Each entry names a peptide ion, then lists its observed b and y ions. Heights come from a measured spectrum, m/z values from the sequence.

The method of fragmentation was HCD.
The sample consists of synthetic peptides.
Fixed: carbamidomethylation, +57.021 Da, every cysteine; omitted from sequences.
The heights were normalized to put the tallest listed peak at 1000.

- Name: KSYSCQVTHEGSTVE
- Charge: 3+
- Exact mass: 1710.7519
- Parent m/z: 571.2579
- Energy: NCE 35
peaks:
1. 148.060 1000 y1
2. 216.134 40 b2
3. 247.129 70 y2
4. 379.198 30 b3
5. 466.230 10 b4
6. 546.251 120 b9(2+)
7. 610.772 180 b10(2+)
8. 626.260 20 b5
9. 639.283 270 b11(2+)
10. 682.799 120 b12(2+)
11. 733.322 80 b13(2+)
12. 754.319 20 b6
13. 782.857 20 b14(2+)
14. 853.387 60 b7
15. 954.435 70 b8
16. 1091.494 40 b9
//

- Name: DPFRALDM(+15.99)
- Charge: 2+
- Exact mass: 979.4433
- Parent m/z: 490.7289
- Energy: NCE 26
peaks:
1. 166.053 660 y1
2. 213.087 190 b2
3. 281.080 1000 y2
4. 350.692 50 b6(2+)
5. 360.155 50 b3
6. 384.689 90 y6(2+)
7. 394.164 110 y3
8. 408.206 210 b7(2+)
9. 433.215 620 y7(2+)
10. 465.201 120 y4
11. 516.257 200 b4
12. 587.294 170 b5
13. 621.302 330 y5
14. 700.378 1000 b6
15. 768.371 480 y6
16. 815.405 640 b7
//

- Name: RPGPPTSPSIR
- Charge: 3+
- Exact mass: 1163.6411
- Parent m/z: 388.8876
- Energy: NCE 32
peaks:
1. 175.119 280 y1
2. 204.621 130 b4(2+)
3. 236.648 270 y4(2+)
4. 253.148 60 b5(2+)
5. 254.161 400 b2
6. 280.164 30 y5(2+)
7. 288.203 90 y2
8. 311.183 1000 b3
9. 375.235 330 y3
10. 408.235 120 b4
11. 472.288 730 y4
12. 505.288 20 b5
13. 559.320 270 y5
14. 606.336 70 b6
15. 660.367 100 y6
16. 693.368 40 b7
17. 757.420 90 y7
//

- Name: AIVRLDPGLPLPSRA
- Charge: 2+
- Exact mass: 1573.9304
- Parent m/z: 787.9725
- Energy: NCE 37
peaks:
1. 185.128 130 b2
2. 284.197 30 b3
3. 383.235 40 b7(2+)
4. 430.241 50 y4
5. 440.298 50 b4
6. 640.378 90 y6
7. 668.409 840 b6
8. 743.449 30 b14(2+)
9. 752.454 330 y14(2+)
10. 822.483 50 b8
11. 907.536 1000 y9
12. 935.567 150 b9
13. 1022.563 40 y10
14. 1135.647 40 y11
15. 1145.704 80 b11
//

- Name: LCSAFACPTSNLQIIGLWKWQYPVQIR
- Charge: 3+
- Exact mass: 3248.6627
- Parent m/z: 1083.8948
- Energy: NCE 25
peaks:
1. 175.119 54 y1
2. 274.122 324 b2
3. 361.154 162 b3
4. 432.191 135 b4
5. 579.260 189 b5
6. 612.383 108 y5
7. 650.297 243 b6
8. 702.383 54 y10(2+)
9. 775.446 81 y6
10. 787.436 81 y12(2+)
11. 810.327 243 b7
12. 843.978 54 y13(2+)
13. 903.505 54 y7
14. 1089.584 108 y8
15. 1121.628 54 y18(2+)
16. 1217.679 54 y9
17. 1220.679 1000 y20(2+)
18. 1300.694 541 y21(2+)
19. 1336.213 406 y22(2+)
20. 1403.758 27 y10
21. 1409.747 162 y23(2+)
22. 1445.265 54 y24(2+)
23. 1488.781 135 y25(2+)
24. 1573.864 54 y12
25. 1686.948 27 y13
//

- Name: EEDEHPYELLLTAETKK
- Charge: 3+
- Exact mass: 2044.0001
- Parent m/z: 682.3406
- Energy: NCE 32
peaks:
1. 147.113 60 y1
2. 259.092 30 b2
3. 275.208 80 y2
4. 288.671 20 y5(2+)
5. 339.195 110 y6(2+)
6. 376.255 160 y3
7. 395.737 140 y7(2+)
8. 452.279 50 y8(2+)
9. 505.298 140 y4
10. 515.193 50 b8(2+)
11. 571.735 80 b9(2+)
12. 576.335 360 y5
13. 628.278 40 b10(2+)
14. 640.221 120 b5
15. 677.383 1000 y6
16. 703.401 80 y12(2+)
17. 771.930 50 y13(2+)
18. 790.467 740 y7
19. 893.965 100 y15(2+)
20. 900.337 30 b7
21. 903.551 220 y8
22. 958.486 30 y16(2+)
23. 1016.635 40 y9
24. 1029.380 220 b8
25. 1142.464 380 b9
26. 1145.678 20 y10
27. 1255.548 200 b10
28. 1368.632 20 b11
29. 1405.794 40 y12
//

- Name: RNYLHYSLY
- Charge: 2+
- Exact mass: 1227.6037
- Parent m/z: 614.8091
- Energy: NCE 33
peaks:
1. 182.081 110 y1
2. 271.151 10 b2
3. 295.165 110 y2
4. 342.682 1000 b5(2+)
5. 382.197 10 y3
6. 424.214 390 b6(2+)
7. 434.215 80 b3
8. 467.730 880 b7(2+)
9. 524.272 80 b8(2+)
10. 545.261 10 y4
11. 547.299 720 b4
12. 682.320 30 y5
13. 684.358 730 b5
14. 847.421 80 b6
15. 934.453 70 b7
16. 1047.537 20 b8
//